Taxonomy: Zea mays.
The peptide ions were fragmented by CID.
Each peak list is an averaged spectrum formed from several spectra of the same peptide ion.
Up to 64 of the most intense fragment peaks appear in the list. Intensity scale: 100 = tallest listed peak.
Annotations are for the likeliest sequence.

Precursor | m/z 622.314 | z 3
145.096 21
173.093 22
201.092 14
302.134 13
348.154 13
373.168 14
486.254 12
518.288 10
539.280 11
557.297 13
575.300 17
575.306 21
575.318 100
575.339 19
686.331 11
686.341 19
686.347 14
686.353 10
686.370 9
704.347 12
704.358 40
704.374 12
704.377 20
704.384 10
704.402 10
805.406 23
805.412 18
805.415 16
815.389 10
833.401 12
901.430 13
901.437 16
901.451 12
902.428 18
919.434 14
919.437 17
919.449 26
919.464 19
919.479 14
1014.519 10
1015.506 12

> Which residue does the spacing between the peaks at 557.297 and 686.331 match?
Spacing 129.034 -> glutamate (E), residue mass 129.043.

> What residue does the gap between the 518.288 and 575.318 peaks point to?
A gap of 57.030 fits glycine (G), residue mass 57.021.

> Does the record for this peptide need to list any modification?
Modifications to report: none.

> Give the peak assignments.
145.096 [a2] | 173.093 [b2] | 302.134 [b3] | 348.154 [internal AEF] | 373.168 [b4] | 486.254 [b5] | 518.288 [y5] | 539.280 [b6-H2O] | 557.297 [b6] | 575.318 [y6] | 686.331 [b7] | 686.347 [y7-H2O] | 704.358 [y7] | 805.406 [y8] | 815.389 [b8-H2O] | 833.401 [b8] | 901.437 [y9-H2O] | 902.428 [y9-NH3] | 919.449 [y9] | 1014.519 [y10-H2O] | 1015.506 [y10-NH3]

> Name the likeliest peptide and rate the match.
TAEALAEFLNTEGGTNVK (0.99)